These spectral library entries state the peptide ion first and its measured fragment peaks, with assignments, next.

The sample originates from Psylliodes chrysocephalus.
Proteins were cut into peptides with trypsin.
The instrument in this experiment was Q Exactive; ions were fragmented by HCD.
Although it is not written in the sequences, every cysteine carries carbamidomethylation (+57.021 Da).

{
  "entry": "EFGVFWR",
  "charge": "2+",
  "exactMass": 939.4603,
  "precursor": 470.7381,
  "mz": [70.0658,72.0814,84.0448,86.0970,87.0557,102.0554,120.0810,129.1023,136.0759,141.1025,143.1178,147.1128,157.0972,158.0920,169.0972,169.1340,175.1190,177.1023,197.1284,201.1233,205.0972,228.1340,231.1128,249.1234,254.6362,259.1079,268.1655,271.1758,334.1469,344.1707,361.1979,387.2023,421.2486,435.2776,508.2666,562.8239,574.3557,607.3386,664.3566,673.4204],
  "int": [14.36,64.55,5.60,58.15,4.85,9.99,49.88,52.39,7.53,7.11,6.54,6.03,6.39,6.41,9.70,7.63,40.41,15.42,9.28,5.45,6.19,4.82,45.12,49.98,6.59,24.37,5.03,5.29,5.19,7.27,39.23,20.00,17.32,8.86,100.00,5.63,5.15,7.48,49.61,8.59],
  "label": ["","imm. V","imm. E-H2O","","","a1","imm. F","internal-GV-CO","","","","","internal-GV","y1-NH3","","","y1","internal-FG-CO","","","internal-FG","","","a2","","b2-H2O","","","","y2-NH3","y2","","","","y3","","","y4","y5",""]
}
How sure: confident, 99%

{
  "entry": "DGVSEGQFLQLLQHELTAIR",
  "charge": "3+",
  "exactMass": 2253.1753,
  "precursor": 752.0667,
  "mz": [173.0557,175.1194,186.0882,189.0875,201.1242,217.0817,226.1197,227.1034,244.1293,245.0766,272.1244,272.1726,284.1982,333.1567,341.1446,359.1574,573.3757,597.3574,652.8715,661.3835,702.4115,704.3638,717.9278,734.3884,761.3860,791.4568,839.4727,846.9886,875.4375,883.9988,942.5806,948.5160,967.5323,983.5292,988.5092,992.0379,1080.6169,1193.7004,1321.7563,1434.8561],
  "int": [28.20,27.25,12.47,13.07,11.66,33.39,13.34,11.98,31.15,38.29,42.00,11.73,13.20,11.61,18.99,16.07,13.53,13.00,23.53,13.55,19.93,15.30,29.63,16.35,22.66,54.09,45.88,13.09,36.37,78.76,14.89,39.59,39.24,15.41,17.82,100.00,40.74,32.20,26.54,12.38],
  "label": ["b2","y1","internal-GQ","internal-SE-CO","","internal-SE","","","a3","","b3","","","internal-GQF","b4-H2O","b4","y5","y10^2+","y11-NH3^2+","y11^2+","y6","","y12^2+","","","y13^2+","y7","","","y15^2+","","y16^2+","y8","y17-NH3^2+","","y17^2+","y9","y10","y11","y12"]
}
How sure: confident, 99%

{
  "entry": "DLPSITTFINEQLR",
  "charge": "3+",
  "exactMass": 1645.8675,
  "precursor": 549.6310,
  "mz": [120.0810,136.0760,141.1026,157.0972,167.0817,175.1188,183.1135,185.0920,200.1396,201.1235,217.0820,229.1181,238.1186,256.1294,280.1661,298.1759,360.1986,375.2026,381.2137,385.1893,399.2289,403.1959,416.2606,464.2488,482.2676,504.2589,522.2709,532.2573,545.3054,611.3134,629.3282,642.3130,647.3400,659.3479,670.3191,772.4330,919.5026,1020.5544,1121.6016,1321.6965],
  "int": [36.91,6.02,6.02,6.00,7.93,14.87,8.80,17.37,5.46,100.00,5.36,15.38,17.69,11.66,11.62,8.03,8.12,8.14,10.61,10.38,8.91,16.97,14.11,6.38,8.90,5.47,27.78,9.37,17.08,6.04,12.25,10.46,8.26,69.09,8.19,20.46,12.87,11.60,13.12,5.23],
  "label": ["imm. F","","","internal-PS-CO","internal-PS-H2O","y1","","internal-PS","","a2","","b2","","","","a3","","internal-FIN","","","y3-NH3","","y3","","","","","","y4","","","y5-NH3","internal-PSITTF","y5","","y6","y7","y8","y9","y11"]
}
How sure: confident, 99%

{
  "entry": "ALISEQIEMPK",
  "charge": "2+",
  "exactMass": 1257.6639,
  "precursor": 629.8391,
  "mz": [101.0713,104.0534,120.0812,129.1024,130.0863,136.0757,143.0815,147.1128,157.1335,159.0917,159.1128,171.1492,173.1284,175.1196,185.1284,199.1798,201.1232,212.1030,219.1119,228.1353,230.0807,230.1127,231.1128,234.1461,242.1499,243.1326,244.1656,249.1237,298.2122,311.1061,375.2047,504.2469,570.3538,589.2877,749.3130,874.4391,958.5197,961.4666,1059.5787,1074.5503],
  "int": [29.15,18.50,37.76,41.07,20.99,58.53,22.34,48.02,100.00,20.07,19.94,29.76,47.22,22.94,92.06,25.89,46.15,17.79,18.64,22.14,49.05,20.79,23.02,17.77,35.00,17.44,53.73,19.08,17.21,28.19,29.31,16.34,17.23,20.06,17.00,20.89,16.31,87.70,18.10,33.59],
  "label": ["imm. Q","imm. M","","y1-H2O","y1-NH3","","","y1","a2","","","","internal-IS-CO","","b2","","internal-IS","","","","","","","","internal-QI","internal-IE","y2","","b3","","y3","y4","","","","y7","","y8","","y9"]
}
How sure: confident, 99%

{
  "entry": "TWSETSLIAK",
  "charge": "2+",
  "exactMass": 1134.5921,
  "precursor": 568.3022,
  "mz": [84.0451,86.0970,120.0810,129.0660,129.1023,130.0652,132.0809,136.0760,143.1179,147.1128,159.0914,159.1131,165.0551,173.1285,175.1188,182.0814,185.1647,187.0869,199.1806,201.1234,213.1597,215.1388,218.1499,233.1649,243.1337,253.0936,260.1393,288.1340,293.1111,331.2336,415.7369,499.2988,500.2355,509.2693,518.2429,525.2777,632.4052,761.4427,848.4724,934.4926],
  "int": [5.51,37.01,13.55,29.30,9.73,17.20,23.77,15.10,13.34,12.46,12.88,13.32,6.46,24.28,5.14,16.98,12.10,27.78,7.30,8.17,9.18,8.13,13.04,6.94,6.10,7.14,100.00,40.72,4.90,9.93,5.84,5.26,11.21,6.26,7.45,5.92,8.95,8.61,70.56,7.35],
  "label": ["imm. E-H2O","imm. L/I","","","y1-H2O","","","","","y1","imm. W","","","","","","","","","y2-NH3","","","y2","","","","a2","b2","","y3","y8-H2O^2+","","","y9-NH3^2+","","","","y7","y8",""]
}
How sure: confident, 99%